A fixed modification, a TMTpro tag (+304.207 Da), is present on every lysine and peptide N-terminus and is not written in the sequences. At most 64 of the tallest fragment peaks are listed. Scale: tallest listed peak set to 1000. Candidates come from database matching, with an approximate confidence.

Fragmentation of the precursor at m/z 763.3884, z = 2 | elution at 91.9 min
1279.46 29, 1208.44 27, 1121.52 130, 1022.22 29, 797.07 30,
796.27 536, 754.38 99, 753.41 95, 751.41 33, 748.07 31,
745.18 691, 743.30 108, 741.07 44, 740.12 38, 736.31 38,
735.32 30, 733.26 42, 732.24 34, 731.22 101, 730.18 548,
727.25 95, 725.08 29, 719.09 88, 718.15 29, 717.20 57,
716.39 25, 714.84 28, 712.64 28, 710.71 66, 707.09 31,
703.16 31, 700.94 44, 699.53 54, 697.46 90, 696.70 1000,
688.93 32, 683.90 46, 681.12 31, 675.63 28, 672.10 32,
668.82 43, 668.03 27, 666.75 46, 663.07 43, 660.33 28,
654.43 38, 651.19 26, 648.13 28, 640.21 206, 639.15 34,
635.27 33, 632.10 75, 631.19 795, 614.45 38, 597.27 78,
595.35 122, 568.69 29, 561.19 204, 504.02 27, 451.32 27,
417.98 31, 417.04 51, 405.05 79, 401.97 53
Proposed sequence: DNYVPEVSALD, 99%
PTMs: only the fixed ones | Chemical formula: C61[13C]7H105N13[15N]2O24 | Monoisotopic mass: 1524.7632 Da | Matched intensity: 23% | Protein match: Small ribosomal subunit protein eS17 (RPS17, P08708) | Protein's organism: Homo sapiens | Peptide ends: one end was not made by the enzyme
Interpreted peaks:
  730.18 y7+
  796.27 b4+
  1121.52 b7+
  731.22 y7+ 13C
  754.38 p-H2O++
  405.05 y4+
  1279.46 b9+
  504.02 y5+
  1208.44 b8+

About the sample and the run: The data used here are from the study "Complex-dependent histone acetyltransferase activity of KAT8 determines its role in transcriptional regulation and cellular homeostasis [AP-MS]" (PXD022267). Sample source (organism): Homo sapiens. The study examines how the acetyltransferase KAT8 acts within the NSL and MSL complexes in human cells. For this interactome part, FLAG-tagged NSL complex members (KANSL2, KANSL3, KAT8) were immunoprecipitated from THP-1 cells and compared with parental THP-1 cells, four replicates each, multiplexed with TMTpro. Enzymatic digestion was performed using trypsin. The peptide ions were fragmented by CID; the mass spectrometer was Orbitrap Fusion Lumos. Low-resolution MS/MS; allow 0.5 m/z on fragment masses.